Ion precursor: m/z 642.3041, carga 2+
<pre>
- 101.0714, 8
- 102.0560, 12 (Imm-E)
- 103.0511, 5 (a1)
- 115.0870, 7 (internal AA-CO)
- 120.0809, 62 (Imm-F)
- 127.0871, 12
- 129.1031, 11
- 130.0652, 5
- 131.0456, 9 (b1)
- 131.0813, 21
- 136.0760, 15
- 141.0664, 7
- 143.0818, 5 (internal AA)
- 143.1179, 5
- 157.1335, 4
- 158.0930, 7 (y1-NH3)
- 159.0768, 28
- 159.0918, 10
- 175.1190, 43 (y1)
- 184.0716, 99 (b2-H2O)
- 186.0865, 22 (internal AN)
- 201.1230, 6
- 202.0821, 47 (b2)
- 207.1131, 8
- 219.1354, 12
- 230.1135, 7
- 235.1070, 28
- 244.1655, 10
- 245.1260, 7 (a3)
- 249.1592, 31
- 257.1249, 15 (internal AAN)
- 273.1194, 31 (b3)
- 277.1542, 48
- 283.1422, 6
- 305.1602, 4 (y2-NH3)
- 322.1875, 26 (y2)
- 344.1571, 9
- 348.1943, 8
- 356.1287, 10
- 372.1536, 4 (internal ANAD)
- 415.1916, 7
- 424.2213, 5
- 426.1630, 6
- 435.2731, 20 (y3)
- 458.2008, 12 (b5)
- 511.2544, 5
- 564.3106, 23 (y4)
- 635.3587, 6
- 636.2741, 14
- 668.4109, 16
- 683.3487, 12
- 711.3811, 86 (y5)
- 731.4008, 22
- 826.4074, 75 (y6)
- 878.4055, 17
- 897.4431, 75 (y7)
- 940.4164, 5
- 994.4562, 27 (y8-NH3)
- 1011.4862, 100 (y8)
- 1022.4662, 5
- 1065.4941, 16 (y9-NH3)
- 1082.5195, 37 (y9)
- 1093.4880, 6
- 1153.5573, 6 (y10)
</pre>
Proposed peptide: [Carbamyl]-SAANADFELFR
Estimated confidence: very likely, 90%
Formula: C56H82N16O19
Theoretical neutral mass: 1282.5942 Da
Backbone bonds with an ion: 10 of 10
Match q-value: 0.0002
Source protein: Chemotaxis protein methyltransferase 1 (cheR1, O87131)
Protein positions: 2-12
Taxon: Pseudomonas aeruginosa

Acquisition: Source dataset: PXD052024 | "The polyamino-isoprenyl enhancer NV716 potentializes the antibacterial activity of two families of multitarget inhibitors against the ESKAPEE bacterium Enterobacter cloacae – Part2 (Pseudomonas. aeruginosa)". The material is from Pseudomonas aeruginosa BWHPSA046. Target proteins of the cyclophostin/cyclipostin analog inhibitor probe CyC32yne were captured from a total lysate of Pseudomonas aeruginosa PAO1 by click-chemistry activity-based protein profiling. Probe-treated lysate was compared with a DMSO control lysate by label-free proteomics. Sample details: strain: PAO1; material: total cell lysate; extract: streptavidin enrichment of desthiobiotin-clicked proteins. Protein digestion was performed with trypsin. Instrument = Q Exactive Plus. Where isotope peaks gave a fragment's charge, it was converted to its singly charged m/z.